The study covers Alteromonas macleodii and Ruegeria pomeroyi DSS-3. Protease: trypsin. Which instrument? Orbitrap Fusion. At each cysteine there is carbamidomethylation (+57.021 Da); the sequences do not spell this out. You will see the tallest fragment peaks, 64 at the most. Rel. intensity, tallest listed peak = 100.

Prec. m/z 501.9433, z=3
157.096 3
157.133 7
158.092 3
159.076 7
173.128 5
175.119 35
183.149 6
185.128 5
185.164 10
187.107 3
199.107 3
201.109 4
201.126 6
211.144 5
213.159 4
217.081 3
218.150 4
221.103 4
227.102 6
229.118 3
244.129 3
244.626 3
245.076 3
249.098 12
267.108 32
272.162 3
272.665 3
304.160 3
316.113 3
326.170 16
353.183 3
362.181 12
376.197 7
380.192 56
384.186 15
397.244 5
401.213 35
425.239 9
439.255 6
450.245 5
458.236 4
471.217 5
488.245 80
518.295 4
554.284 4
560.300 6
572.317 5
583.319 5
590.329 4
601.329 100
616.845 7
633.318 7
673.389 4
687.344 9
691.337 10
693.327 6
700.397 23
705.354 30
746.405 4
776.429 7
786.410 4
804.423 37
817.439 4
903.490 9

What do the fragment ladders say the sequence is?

Precursor m/z = 501.9433, charge = 3+, neutral mass = 1502.808 Da.

y ions, from the C-terminus, starting at water plus a proton (19.018):
y1 175.119: +156.101 = R
y2 304.160: +129.041 = E
y3 401.213: +97.053 = P
y4 488.245: +87.032 = S
y5 601.329: +113.084 = L/I
y6 700.397: +99.068 = V
Interval from the last y ion to the full peptide (MH+): 803.42 = a stretch of undetermined residues

b series, read from the N-terminus, beginning at a proton (1.007):
b2 267.108: +266.101 = a gap consistent with E + H
b3 380.192: +113.084 = L/I
b5 590.329: +210.137 = a gap consistent with L/I + P
b6 705.354: +115.025 = D
b7 804.423: +99.069 = V
b8 903.490: +99.067 = V

Putting the steps together: (266.101 Da)L(210.137 Da)DVVLSPER. This is not a full sequence. Read L as L or I.

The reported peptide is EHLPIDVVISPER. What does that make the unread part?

- EH: calculated 266.102, observed 266.101
- PI: calculated 210.137, observed 210.137
Its calculated mass is 1502.809 Da, and the precursor gives 1502.808.

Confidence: 0.99
Labelled peaks:
158.09 → y1-NH3
175.12 → y1
183.15 → internal LP-CO
185.16 → internal VI-CO
199.11 → internal PE-CO
201.11 → y3^2
211.14 → internal LP
213.16 → internal VI
227.10 → internal PE
229.12 → internal ID
244.63 → y4^2
249.10 → b2-H2O
267.11 → b2
304.16 → y2
326.17 → internal PID
353.18 → b6^2
362.18 → b3-H2O
380.19 → b3
384.19 → y3-NH3
397.24 → internal VISP
401.21 → y3
425.24 → internal PIDV
439.26 → internal LPID
471.22 → y4-NH3
488.25 → y4
572.32 → b5-H2O
583.32 → y5-H2O
590.33 → b5
601.33 → y5
687.34 → b6-H2O
700.40 → y6
705.35 → b6
776.43 → a7
786.41 → b7-H2O
804.42 → b7
903.49 → b8